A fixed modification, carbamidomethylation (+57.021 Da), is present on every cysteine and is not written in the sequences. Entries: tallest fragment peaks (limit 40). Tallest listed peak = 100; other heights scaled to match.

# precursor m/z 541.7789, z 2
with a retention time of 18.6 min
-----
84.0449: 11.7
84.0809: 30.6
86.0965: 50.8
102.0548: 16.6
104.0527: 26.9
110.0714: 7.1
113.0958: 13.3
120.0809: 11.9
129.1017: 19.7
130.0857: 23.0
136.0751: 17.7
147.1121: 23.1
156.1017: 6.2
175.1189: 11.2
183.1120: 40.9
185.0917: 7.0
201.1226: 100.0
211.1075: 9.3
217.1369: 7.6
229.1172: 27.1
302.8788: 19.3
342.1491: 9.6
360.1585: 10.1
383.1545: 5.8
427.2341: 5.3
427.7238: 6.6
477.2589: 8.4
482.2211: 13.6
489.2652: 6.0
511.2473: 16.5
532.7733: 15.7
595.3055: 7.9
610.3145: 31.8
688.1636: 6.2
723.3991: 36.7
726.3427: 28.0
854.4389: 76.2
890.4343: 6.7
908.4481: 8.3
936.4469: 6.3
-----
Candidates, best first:
1. EVMIVGVGEK, carrying a sodium ion in place of a proton (+21.982 Da) at an undetermined site (0.90)
Precursor neutral mass: 1081.543 Da
Peak assignments: 84.0449 -> imm. E-H2O | 84.0809 -> imm. K-NH3 | 86.0965 -> imm. L/I | 102.0548 -> a(1) | 104.0527 -> imm. M | 129.1017 -> y(1)-H2O | 130.0857 -> y(1)-NH3 | 147.1121 -> y(1) | 201.1226 -> a(2) | 211.1075 -> b(2)-H2O | 229.1172 -> b(2) | 342.1491 -> b(3)-H2O | 360.1585 -> b(3) | 427.7238 -> y(8)++ | 477.2589 -> y(9)++ | 511.2473 -> y(5) | 532.7733 -> precursor-H2O++ | 610.3145 -> y(6) | 723.3991 -> y(7) | 854.4389 -> y(8) | 908.4481 -> a(9) | 936.4469 -> b(9)

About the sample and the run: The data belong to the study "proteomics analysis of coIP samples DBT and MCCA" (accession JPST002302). The origin of the sample is Mus musculus. Recorded for this sample: genotype: wild type; treatment: anti-DBT antibody pull-down. The digestion used trypsin. These are HCD spectra acquired on Q Exactive.